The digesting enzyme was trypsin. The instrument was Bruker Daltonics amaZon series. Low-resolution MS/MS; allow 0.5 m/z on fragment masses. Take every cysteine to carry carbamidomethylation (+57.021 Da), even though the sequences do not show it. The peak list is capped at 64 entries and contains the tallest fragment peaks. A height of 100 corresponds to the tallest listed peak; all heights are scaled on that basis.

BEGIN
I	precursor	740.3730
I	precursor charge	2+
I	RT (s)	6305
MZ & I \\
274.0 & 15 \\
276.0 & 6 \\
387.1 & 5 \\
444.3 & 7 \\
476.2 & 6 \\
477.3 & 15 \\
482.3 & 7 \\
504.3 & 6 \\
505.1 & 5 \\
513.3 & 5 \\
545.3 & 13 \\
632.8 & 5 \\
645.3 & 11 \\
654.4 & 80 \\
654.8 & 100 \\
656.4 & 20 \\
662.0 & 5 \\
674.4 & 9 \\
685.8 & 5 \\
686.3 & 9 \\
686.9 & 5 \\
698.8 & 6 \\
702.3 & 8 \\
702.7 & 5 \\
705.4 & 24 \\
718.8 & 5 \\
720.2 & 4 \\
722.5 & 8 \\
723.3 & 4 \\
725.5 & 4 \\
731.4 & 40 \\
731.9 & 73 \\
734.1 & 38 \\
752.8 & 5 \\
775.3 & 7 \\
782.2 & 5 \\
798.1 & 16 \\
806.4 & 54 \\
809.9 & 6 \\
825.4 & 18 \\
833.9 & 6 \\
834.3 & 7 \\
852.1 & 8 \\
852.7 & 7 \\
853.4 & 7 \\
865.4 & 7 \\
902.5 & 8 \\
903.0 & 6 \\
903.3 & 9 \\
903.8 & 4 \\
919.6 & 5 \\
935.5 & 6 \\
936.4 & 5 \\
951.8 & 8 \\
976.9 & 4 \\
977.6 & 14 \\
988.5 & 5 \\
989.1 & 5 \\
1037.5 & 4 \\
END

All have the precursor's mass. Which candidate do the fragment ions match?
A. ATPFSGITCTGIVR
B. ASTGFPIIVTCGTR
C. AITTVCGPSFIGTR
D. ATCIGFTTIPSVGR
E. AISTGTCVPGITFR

Select A (ATPFSGITCTGIVR). Matches (b and y ions) = 13 for A, 4 for B, 3 for C, 3 for D and 0 for E.

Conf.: near certain
Fragment ions:
  274.0 y2 +VR
  387.1 y3 +I
  444.3 y4 +G
  545.3 y5 +T
  705.4 y6 +C
  806.4 y7 +T
  919.6 y8 +I
  654.8 y12²⁺
  504.3 b5
  674.4 b7 +GI
  775.3 b8 +T
  935.5 b9 +C
  902.5 y8-NH3
  645.3 y12-H2O²⁺
  656.4 b7-H2O
  476.2 a5
  731.4 p-H2O²⁺
  936.4 b9+i